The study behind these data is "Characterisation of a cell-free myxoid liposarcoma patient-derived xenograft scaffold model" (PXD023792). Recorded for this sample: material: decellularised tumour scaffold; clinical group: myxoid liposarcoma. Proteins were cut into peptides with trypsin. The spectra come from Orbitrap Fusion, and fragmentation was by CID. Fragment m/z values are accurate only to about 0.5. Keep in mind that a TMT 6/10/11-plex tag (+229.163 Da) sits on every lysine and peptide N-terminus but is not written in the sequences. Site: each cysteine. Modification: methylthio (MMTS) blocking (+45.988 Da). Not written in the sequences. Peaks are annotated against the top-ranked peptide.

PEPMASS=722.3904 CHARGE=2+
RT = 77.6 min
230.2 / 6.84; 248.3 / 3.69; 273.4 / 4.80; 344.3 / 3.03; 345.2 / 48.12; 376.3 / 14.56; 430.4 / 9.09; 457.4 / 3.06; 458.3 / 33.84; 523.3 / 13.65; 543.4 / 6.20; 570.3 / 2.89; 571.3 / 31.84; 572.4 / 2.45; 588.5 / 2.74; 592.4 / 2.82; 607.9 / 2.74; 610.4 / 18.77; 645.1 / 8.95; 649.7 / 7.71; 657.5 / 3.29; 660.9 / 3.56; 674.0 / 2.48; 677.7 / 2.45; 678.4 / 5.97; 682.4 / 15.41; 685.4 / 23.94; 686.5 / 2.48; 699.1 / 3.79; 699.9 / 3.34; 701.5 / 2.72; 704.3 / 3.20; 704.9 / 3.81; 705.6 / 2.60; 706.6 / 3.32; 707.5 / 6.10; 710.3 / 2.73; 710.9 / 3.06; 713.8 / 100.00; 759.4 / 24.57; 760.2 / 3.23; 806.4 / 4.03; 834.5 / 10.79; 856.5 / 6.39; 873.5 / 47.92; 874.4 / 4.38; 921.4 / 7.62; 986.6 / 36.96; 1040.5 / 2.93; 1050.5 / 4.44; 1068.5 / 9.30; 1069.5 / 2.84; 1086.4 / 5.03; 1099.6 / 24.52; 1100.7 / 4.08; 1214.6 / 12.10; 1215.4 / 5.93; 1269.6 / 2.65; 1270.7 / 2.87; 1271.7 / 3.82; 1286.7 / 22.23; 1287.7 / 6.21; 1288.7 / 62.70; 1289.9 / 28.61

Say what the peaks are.
b1 at 345.2 | y1 at 376.3 | a2 at 430.4 | b2 at 458.3 | y2 at 523.3 | a3 at 543.4 | b3 at 571.3 | b3 isotope at 572.4 | y3-18 at 592.4 | y3 at 610.4 | a4 at 657.5 | b4 at 685.4 | b4 isotope at 686.5 | parent-18(2+) at 713.8 | y4 at 759.4 | y4 isotope at 760.2 | a5 at 806.4 | b5 at 834.5 | y5-17 at 856.5 | y5 at 873.5 | y5 isotope at 874.4 | b6 at 921.4 | y6 at 986.6 | a7 at 1040.5 | b7-18 at 1050.5 | b7 at 1068.5 | b7 isotope at 1069.5 | y7 at 1099.6 | y7 isotope at 1100.7

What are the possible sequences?
DLLNCSFK
Probability: 0.99
Runners-up: none

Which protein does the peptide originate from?
Nicotinamide phosphoribosyltransferase (NAMPT, P43490), residues 393 to 400.

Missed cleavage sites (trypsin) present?
The peptide contains none.

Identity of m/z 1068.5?
The peak at m/z 1068.5 belongs to b7, i.e. the first 7 residues (DLLNCSF), charge 1+.

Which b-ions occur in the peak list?
b1, b2, b3, b4, b5, b6 and b7.